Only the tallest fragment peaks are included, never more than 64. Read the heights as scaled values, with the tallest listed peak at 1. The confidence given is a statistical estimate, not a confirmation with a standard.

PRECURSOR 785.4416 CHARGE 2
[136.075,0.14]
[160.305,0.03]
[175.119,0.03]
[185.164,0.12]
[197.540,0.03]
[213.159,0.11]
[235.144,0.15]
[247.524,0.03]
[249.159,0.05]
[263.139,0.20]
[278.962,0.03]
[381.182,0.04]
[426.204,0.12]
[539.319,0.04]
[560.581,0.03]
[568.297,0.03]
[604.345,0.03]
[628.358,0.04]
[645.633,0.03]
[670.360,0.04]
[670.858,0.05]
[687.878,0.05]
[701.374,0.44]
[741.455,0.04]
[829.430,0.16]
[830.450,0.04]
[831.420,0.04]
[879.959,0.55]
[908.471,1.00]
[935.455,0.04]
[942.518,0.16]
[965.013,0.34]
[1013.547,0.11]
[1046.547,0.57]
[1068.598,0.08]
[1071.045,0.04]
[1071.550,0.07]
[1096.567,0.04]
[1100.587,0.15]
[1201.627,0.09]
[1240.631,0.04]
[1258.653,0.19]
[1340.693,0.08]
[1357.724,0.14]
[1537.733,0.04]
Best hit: VIVGTSALQPGSWVR
ID confidence: 0.99
Mods: none
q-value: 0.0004
Source protein: 1-(5-phosphoribosyl)-5-[(5-phosphoribosylamino)methylideneamino] imidazole-4-carboxamide isomerase (priA2, A0A0D8FS38)
Residues: 103-117
Order taken from the database: V1-I2, P10-V14
Identified fragments:
[136.075,0.14] unassigned
[160.305,0.03] unassigned
[175.119,0.03] y1
[185.164,0.12] a2
[197.540,0.03] unassigned
[213.159,0.11] b2
[235.144,0.15] unassigned
[247.524,0.03] unassigned
[249.159,0.05] unassigned
[263.139,0.20] unassigned
[278.962,0.03] unassigned
[381.182,0.04] unassigned
[426.204,0.12] unassigned
[539.319,0.04] b6-H2O
[560.581,0.03] unassigned
[568.297,0.03] unassigned
[604.345,0.03] unassigned
[628.358,0.04] b7
[645.633,0.03] unassigned
[670.360,0.04] y13-H2O++
[670.858,0.05] y13-NH3++
[687.878,0.05] unassigned
[701.374,0.44] y6
[741.455,0.04] b8
[829.430,0.16] y7
[830.450,0.04] unassigned
[831.420,0.04] unassigned
[879.959,0.55] unassigned
[908.471,1.00] unassigned
[935.455,0.04] unassigned
[942.518,0.16] y8
[965.013,0.34] unassigned
[1013.547,0.11] y9
[1046.547,0.57] unassigned
[1068.598,0.08] unassigned
[1071.045,0.04] unassigned
[1071.550,0.07] unassigned
[1096.567,0.04] unassigned
[1100.587,0.15] y10
[1201.627,0.09] y11
[1240.631,0.04] y12-H2O
[1258.653,0.19] y12
[1340.693,0.08] y13-NH3
[1357.724,0.14] y13
[1537.733,0.04] unassigned

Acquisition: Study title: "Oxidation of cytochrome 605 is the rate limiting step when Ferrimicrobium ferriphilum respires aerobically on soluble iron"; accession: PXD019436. Origin (species): Ferrimicrobium acidiphilum DSM 19497. The peptides result from digestion with trypsin. Spectra from Orbitrap Fusion, fragmentation method HCD.